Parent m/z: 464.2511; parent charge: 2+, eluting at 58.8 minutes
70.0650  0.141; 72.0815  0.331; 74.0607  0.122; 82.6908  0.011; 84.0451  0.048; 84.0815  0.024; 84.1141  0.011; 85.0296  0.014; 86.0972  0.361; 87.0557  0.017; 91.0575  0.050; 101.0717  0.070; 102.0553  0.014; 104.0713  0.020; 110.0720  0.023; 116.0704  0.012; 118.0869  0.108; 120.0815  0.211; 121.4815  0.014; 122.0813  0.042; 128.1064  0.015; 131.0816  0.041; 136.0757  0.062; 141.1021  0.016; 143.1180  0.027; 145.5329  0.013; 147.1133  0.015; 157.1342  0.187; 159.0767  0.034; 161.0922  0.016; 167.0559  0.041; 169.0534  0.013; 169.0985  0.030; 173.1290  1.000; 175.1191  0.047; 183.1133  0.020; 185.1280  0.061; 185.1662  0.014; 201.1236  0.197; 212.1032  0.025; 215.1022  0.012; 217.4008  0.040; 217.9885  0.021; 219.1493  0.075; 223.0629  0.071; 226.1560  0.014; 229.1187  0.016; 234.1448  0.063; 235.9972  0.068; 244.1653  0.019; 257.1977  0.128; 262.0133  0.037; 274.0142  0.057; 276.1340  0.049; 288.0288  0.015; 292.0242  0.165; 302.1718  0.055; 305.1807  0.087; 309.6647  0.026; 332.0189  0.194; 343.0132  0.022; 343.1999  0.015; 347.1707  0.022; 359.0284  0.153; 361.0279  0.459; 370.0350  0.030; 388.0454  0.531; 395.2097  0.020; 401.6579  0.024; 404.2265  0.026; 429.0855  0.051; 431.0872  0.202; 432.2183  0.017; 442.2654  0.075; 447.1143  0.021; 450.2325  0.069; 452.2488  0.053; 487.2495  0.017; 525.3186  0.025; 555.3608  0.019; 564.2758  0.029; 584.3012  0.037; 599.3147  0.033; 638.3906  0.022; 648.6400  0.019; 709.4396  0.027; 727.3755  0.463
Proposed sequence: TVGAFFASK 98%
Elemental formula: C44H66N10O12 | Theoretical neutral mass: 926.4862 Da | Precursor mass error: +1.6 ppm | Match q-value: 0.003 | Protein match: Bcl-2-like protein 2 (BCL2L2, Q92843) | Position in protein: 185-193 | Species: Homo sapiens | Observed mass: 926.488 Da
Fragment annotation: immonium V at 72.08, a1 at 74.06, immonium K-NH3 at 84.08, immonium F at 120.08, y1 at 147.11, a2 at 173.13, b2-H2O at 183.11, b2 at 201.12, y2 at 234.14, GAF internal at 276.13, y3 at 305.18, y4 at 452.25, y5 at 599.31, y7 at 727.38

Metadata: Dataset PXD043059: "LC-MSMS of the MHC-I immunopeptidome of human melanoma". Sample organism: Homo sapiens. The study maps the MHC class I immunopeptidome of human melanoma to identify tumor antigens for immunotherapy. HLA class I-bound peptides were immunopurified and sequenced by LC-MS/MS, and the peptides were identified against sample-specific databases built from RNA-sequencing. The deposited runs come from several melanoma samples (cell lines or tumor tissues), each injected once or twice, with no treatment groups. The sample: extract: MHC class I immunoprecipitated peptides. There was no protease digestion in this experiment. Recorded on orbitrap.